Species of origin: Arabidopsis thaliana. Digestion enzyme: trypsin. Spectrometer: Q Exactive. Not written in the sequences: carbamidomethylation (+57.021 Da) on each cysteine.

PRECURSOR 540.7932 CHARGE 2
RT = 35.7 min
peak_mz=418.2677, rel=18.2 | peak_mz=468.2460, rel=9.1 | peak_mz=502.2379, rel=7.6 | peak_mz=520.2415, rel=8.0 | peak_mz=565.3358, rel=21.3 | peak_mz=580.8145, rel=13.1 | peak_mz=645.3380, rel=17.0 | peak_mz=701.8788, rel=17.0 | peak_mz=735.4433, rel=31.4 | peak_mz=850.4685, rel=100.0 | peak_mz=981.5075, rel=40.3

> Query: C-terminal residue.
Lysine (K)

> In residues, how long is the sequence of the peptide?
The peptide is 10 residues long.

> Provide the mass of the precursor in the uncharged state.
Mass (neutral) 1079.572 Da, computed as (m/z − 1.00728) × 2.

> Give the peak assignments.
[(418.2677, "y4"), (565.3358, "y5"), (735.4433, "y7"), (850.4685, "y8"), (981.5075, "y9")]

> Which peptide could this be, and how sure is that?
VMDGLFSLAK - 99%

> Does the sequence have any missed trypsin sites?
No.

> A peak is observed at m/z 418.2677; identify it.
m/z 418.2677, ion y4, the last 4 residues (SLAK), charge 1+.